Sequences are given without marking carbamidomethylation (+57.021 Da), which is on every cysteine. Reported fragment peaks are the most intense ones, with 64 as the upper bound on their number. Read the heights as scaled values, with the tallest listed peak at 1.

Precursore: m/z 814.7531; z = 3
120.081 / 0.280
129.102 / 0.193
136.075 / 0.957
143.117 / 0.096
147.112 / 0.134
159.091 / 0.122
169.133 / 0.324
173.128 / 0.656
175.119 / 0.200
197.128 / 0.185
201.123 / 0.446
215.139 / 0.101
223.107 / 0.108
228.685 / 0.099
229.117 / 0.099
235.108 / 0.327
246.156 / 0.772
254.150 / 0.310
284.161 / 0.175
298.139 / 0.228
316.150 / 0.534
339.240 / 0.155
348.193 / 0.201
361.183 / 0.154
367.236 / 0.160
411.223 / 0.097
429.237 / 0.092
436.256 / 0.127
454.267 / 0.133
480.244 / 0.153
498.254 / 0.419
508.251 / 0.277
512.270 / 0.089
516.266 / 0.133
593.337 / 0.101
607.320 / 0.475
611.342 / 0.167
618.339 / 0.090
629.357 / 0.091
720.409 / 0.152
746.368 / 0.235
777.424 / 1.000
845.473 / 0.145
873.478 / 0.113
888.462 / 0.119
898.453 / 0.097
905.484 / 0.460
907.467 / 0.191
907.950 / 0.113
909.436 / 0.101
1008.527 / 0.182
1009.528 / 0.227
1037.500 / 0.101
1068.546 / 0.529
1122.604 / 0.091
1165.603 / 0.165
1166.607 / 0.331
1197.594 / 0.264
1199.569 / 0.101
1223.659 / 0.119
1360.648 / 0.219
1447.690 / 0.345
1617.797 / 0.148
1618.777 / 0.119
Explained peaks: 120.08 imm F; 136.08 imm Y; 169.13 internal-PV-28; 173.13 a(2); 175.12 y(1); 197.13 internal-PV; 201.12 b(2); 229.12 internal-DL; 246.16 y(2); 254.15 internal-PVG; 298.14 b(3)-18; 316.15 b(3); 361.18 y(3); 367.24 internal-IPVG; 411.22 b(4)-18; 429.24 b(4); 454.27 internal-PVGLS; 498.25 b(5)-18; 508.25 y(4); 516.27 b(5); 607.32 y(5); 611.34 b(6)-18; 629.36 b(6); 720.41 y(6); 777.42 y(7); 888.46 y(8)-17; 898.45 y(16)-18^2; 905.48 y(8); 907.47 y(16)^2; 1068.55 y(9); 1197.59 y(10); 1360.65 y(11); 1447.69 y(12); 1617.80 y(14)
Rank 1: TVDLSIPVGLSYEYQGIVFDAR
Posterior probability: 90%
Also possible: TVDLSIPVGLSYEYQGLVFDAR (10%)
The I/L forms fit the peaks equally well.
Mods: none
Elemental formula: C112H172N26O35
Error: -4.2 ppm
Matched intensity: 71%
Bond coverage: 18 of 21

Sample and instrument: The digest was prepared with trypsin. Note that the data were acquired on Q Exactive HF with HCD fragmentation.